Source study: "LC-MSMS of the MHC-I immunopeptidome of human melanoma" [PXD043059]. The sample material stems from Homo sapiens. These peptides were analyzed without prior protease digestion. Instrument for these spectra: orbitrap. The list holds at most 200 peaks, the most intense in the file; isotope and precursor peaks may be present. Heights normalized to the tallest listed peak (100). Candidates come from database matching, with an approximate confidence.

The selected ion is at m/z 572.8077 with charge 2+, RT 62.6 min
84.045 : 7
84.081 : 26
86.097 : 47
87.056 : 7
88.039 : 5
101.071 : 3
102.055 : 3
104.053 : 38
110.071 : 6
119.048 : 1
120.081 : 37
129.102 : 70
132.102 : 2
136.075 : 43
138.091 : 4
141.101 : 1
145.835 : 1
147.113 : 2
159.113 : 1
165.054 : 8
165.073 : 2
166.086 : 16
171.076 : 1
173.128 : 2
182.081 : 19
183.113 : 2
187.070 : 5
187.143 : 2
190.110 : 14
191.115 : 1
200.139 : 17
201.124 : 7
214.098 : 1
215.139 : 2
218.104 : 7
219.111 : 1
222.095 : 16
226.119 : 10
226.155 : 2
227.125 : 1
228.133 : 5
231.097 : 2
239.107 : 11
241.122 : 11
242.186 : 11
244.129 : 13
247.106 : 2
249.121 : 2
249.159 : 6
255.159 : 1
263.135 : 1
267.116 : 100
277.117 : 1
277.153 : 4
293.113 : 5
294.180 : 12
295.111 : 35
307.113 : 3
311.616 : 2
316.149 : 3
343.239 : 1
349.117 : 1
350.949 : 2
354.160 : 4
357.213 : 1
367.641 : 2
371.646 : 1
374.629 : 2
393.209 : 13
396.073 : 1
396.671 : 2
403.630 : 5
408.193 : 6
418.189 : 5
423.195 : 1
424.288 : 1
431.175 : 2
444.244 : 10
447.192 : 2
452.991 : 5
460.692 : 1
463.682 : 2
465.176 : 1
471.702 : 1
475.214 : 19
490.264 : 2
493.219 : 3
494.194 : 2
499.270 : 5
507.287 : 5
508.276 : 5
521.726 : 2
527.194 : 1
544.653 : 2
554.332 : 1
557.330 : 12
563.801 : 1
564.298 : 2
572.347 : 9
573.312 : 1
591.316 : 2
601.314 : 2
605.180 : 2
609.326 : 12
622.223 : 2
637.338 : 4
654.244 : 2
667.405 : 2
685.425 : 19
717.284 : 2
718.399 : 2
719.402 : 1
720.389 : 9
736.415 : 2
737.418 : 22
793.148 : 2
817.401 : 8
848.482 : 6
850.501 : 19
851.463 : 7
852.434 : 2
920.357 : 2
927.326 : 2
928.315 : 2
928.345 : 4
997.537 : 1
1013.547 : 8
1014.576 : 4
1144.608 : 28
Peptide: MYLKTVDKF
Assignment confidence: secure, 99%
Runners-up: none close
Modifications: none | Mass error: +0.9 ppm | Backbone bonds with an ion: 8 of 8 | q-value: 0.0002 | Source protein: Trafficking protein particle complex subunit 2 (TRAPPC2, P0DI81) | Taxon: Homo sapiens
Identified fragments: 84.08 immonium K-NH3; 86.10 immonium L/I; 88.04 immonium D; 104.05 immonium M; 120.08 immonium F; 136.08 immonium Y; 166.09 y1; 173.13 internal-TV-CO; 183.11 internal-TV-H2O; 201.12 internal-TV; 242.19 internal-LK; 244.13 internal-DK; 267.12 a2; 277.15 y2-NH3; 294.18 y2; 295.11 b2; 316.15 internal-TVD; 408.19 b3; 444.24 internal-KTVD; 490.26 b8 2+; 507.29 y8 2+; 508.28 y4; 563.80 parent-H2O 2+; 564.30 parent-NH3 2+; 591.32 y5-H2O; 609.33 y5; 637.34 b5; 718.40 b6-H2O; 719.40 b6-H2O isotope; 720.39 y6-NH3; 736.42 b6; 737.42 y6; 850.50 y7; 1144.61 parent